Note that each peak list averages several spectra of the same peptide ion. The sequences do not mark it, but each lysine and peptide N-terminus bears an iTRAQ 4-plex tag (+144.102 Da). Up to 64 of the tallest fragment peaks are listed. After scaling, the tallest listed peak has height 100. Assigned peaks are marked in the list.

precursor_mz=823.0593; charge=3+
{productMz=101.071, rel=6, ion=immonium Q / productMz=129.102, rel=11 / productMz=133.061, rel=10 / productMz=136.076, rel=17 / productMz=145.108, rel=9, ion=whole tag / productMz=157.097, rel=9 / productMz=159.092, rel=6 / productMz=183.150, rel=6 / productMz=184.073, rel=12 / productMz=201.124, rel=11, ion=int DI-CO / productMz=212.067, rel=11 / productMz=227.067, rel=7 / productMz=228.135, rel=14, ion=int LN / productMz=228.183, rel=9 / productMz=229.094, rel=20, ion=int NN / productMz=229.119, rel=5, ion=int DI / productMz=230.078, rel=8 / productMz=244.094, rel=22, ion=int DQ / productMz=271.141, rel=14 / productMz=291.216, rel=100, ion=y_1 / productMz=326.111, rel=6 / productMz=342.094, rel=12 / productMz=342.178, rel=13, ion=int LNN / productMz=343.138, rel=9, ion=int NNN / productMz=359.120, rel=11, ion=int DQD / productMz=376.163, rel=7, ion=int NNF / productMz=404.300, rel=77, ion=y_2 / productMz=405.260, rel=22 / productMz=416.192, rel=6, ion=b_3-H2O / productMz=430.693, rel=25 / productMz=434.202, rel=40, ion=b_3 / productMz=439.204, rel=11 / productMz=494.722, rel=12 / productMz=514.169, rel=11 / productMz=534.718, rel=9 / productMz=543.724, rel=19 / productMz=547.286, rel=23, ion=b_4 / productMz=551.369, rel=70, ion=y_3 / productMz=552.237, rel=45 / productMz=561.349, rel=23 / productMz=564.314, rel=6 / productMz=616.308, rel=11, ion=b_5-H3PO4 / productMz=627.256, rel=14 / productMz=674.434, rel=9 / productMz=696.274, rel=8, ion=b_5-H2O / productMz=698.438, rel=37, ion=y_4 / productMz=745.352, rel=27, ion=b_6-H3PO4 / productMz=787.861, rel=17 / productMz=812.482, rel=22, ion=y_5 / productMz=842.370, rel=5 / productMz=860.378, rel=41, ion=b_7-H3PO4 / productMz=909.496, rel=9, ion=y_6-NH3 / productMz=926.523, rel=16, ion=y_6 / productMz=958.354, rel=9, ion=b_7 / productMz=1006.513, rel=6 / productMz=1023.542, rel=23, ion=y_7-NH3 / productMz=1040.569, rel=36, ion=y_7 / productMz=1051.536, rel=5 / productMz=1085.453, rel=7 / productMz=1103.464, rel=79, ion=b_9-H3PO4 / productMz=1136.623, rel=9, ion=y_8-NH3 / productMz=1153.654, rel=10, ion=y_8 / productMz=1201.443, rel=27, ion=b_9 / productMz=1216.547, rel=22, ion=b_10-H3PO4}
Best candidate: SSDIS[Phospho]EDQDLLNNNFFLK [high, 85%] or S[Phospho]SDISEDQDLLNNNFFLK [very low, 5%] or SS[Phospho]DISEDQDLLNNNFFLK [very low, 5%]
Matched intensity: 68% | Order taken from the database: S1-D3, S5-D7, Q8-D9

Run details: The biological material was derived from Plasmodium falciparum. Fragmentation used: HCD.